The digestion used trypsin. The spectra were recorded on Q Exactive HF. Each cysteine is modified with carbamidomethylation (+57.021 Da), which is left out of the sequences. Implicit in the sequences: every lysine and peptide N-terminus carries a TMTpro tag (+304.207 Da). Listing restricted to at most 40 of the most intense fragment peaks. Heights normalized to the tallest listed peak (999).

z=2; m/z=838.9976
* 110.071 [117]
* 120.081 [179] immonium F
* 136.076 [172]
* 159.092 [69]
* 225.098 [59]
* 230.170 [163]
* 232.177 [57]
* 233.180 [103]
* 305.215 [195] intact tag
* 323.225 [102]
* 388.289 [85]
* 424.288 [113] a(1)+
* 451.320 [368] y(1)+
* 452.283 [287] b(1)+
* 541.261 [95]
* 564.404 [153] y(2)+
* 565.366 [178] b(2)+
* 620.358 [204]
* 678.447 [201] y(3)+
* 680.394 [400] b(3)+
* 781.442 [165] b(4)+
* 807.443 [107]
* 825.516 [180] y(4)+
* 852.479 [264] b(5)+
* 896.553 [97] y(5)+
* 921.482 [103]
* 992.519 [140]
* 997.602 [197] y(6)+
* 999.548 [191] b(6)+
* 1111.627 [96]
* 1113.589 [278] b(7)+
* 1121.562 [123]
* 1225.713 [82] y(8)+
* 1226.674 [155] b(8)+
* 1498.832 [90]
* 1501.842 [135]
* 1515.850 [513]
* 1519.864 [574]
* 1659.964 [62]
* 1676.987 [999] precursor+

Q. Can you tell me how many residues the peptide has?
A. The peptide has 9 residues.

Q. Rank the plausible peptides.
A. FLDTAFNLK (0.99)